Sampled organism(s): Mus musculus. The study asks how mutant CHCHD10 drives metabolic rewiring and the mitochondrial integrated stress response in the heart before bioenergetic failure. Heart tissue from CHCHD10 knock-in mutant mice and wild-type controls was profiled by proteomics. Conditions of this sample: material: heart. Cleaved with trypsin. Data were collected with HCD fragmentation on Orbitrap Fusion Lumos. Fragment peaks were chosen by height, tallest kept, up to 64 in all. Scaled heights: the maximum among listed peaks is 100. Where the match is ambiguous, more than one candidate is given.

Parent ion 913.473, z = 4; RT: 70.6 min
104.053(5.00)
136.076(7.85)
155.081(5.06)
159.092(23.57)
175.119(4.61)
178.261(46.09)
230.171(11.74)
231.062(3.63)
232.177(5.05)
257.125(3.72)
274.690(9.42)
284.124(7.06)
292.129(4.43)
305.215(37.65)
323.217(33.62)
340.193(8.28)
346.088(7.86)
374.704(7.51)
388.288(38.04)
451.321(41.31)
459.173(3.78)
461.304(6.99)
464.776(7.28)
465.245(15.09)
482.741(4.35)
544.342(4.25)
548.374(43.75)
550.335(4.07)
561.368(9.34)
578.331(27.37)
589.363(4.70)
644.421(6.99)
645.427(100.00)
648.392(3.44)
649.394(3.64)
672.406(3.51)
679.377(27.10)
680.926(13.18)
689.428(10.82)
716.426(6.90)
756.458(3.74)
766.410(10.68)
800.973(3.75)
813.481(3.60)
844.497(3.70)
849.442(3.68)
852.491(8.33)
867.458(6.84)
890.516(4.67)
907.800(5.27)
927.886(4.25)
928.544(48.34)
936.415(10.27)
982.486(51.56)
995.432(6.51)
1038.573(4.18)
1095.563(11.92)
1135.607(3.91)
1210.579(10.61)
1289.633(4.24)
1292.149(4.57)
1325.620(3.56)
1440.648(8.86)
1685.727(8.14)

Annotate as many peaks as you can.
y1 +K(+304.21): 451.321
y2 +P: 548.374
y2^2+: 274.690
y3 +P: 645.427
y3^2+: 323.217
y6 +PGE: 928.544
y6^2+: 464.776
y7^2+ +K(+304.21): 680.926
y10^2+ +YQQ: 890.516
b1 +(+304.21)-C(+57.02): 465.245
b2 +I: 578.331
b3 +T: 679.377
b4 +S: 766.410
b5 +T: 867.458
b6 +D: 982.486
b7 +I: 1095.563
b9 +DD: 1325.620
b10 +D: 1440.648
b12 +MN: 1685.727
y4-18: 756.458
y5-18: 813.481
b5-18: 849.442
a2: 550.335
internal PG: 155.081
internal DD: 231.062
internal QQ: 257.125
internal PGE: 284.124
internal YQ: 292.129
internal DDD: 346.088
internal DIDD: 459.173
internal QK(+304.21): 561.368
internal QQK(+304.21): 689.428
internal K(+304.21)PGE: 716.426
internal YQQK(+304.21): 852.491
immonium M: 104.053
immonium Y: 136.076
immonium W: 159.092
whole tag: 305.215

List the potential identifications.
(+304.21)-C(+57.02)ITSTDIDDDMNWYQQK(+304.21)PGEPPK(+304.21)
Confidence in the match: 0.90
Other contenders: none

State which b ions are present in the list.
b1, b2, b3, b4, b5, b6, b7, b9, b10 and b12.

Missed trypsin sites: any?
The peptide contains none.